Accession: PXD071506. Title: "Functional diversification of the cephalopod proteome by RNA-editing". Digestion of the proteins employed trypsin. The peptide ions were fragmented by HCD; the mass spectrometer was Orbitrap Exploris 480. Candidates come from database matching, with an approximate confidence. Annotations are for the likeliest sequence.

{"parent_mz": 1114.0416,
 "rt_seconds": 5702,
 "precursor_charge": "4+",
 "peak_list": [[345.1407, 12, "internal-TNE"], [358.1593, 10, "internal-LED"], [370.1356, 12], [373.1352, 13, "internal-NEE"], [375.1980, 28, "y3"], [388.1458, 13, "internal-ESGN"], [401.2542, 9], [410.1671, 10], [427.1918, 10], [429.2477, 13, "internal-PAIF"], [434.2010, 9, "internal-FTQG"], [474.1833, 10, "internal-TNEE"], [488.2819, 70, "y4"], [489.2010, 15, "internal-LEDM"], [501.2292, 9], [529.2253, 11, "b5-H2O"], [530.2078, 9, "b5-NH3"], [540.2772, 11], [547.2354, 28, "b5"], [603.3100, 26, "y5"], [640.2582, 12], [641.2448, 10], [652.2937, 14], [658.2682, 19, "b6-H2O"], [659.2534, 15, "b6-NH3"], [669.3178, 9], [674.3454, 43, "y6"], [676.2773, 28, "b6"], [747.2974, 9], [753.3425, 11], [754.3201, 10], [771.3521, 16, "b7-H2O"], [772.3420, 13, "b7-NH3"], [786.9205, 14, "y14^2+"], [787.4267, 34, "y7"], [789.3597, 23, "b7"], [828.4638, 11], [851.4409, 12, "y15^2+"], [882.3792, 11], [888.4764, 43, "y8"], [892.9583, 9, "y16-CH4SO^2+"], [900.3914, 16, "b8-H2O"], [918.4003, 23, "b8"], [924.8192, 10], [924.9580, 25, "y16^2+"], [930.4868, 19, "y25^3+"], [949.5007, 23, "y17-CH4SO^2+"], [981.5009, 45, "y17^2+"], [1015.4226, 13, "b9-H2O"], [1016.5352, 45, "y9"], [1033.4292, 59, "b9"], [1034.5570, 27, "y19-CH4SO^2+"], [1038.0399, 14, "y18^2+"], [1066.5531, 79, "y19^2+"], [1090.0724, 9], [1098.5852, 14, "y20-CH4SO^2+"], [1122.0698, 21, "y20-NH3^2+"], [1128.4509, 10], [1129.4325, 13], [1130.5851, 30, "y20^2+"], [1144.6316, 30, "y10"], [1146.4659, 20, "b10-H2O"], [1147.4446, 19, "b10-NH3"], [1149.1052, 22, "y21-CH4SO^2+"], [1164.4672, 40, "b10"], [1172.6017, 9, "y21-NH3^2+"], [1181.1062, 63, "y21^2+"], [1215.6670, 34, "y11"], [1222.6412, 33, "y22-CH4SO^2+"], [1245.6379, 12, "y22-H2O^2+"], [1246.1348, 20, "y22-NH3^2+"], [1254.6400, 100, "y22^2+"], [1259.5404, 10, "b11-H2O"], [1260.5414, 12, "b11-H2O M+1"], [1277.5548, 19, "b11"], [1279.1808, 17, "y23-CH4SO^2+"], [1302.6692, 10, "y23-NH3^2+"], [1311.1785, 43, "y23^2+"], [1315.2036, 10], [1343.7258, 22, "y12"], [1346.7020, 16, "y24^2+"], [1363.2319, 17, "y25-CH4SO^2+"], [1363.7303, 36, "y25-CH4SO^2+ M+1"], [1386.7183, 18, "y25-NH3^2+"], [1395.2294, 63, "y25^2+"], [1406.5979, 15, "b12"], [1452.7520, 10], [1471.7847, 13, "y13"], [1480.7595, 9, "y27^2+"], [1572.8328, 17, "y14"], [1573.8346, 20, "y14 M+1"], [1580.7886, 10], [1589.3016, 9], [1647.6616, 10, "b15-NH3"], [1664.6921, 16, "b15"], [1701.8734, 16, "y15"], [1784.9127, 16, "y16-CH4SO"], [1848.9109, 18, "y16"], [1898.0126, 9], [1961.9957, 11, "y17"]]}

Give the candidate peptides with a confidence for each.
TTTNEELEDMLESGNPAIFTQGIIM[Oxidation]ETQQAKQTLADIEAR 99%

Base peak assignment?
m/z 1254.6400 is identified as y22^2+, representing the last 22 residues (FTQGIIMETQQAKQTLADIEAR), charge 2+.

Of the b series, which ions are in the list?
b5, b6, b7, b8, b9, b10, b11, b12 and b15.

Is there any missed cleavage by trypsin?
The sequence shows 1: after K31.